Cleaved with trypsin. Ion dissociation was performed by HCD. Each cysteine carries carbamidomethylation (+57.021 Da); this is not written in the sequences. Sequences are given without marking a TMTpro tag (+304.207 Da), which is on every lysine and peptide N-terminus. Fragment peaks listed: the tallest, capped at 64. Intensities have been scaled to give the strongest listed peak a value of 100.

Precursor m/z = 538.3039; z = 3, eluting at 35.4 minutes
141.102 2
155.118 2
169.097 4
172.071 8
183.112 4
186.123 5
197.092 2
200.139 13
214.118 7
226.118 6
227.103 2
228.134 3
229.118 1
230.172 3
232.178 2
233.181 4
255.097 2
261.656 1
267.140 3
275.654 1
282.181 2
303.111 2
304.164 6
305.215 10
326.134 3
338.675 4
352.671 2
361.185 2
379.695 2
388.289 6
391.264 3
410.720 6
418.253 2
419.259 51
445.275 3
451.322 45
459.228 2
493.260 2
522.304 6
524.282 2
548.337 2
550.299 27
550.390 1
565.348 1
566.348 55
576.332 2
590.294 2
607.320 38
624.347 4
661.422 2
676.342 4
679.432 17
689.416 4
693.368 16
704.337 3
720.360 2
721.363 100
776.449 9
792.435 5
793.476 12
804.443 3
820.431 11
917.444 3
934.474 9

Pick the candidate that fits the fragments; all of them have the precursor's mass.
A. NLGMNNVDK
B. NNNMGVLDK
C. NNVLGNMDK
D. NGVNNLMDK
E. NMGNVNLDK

Choice E, NMGNVNLDK.

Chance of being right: 0.99
Fragment ions:
- b4, 721.363
- y2, 566.348
- b1, 419.259
- y1, 451.322
- b3, 607.320
- b2, 550.299
- y3, 679.432
- a4, 693.368
- internal NL-CO, 200.139
- y4, 793.476
- b5, 820.431
- tag ion, 305.215
- b6, 934.474
- y4-NH3, 776.449
- internal GN, 172.071
- internal NV, 214.118
- a2, 522.304
- a5, 792.435
- internal NV-CO, 186.123
- b4-NH3, 704.337
- a1, 391.264
- internal NL, 228.134
- b6-NH3, 917.444
- y2-H2O, 548.337
- b3-NH3, 590.294
- internal MGN, 303.111
- y3-H2O, 661.422
- internal LD, 229.118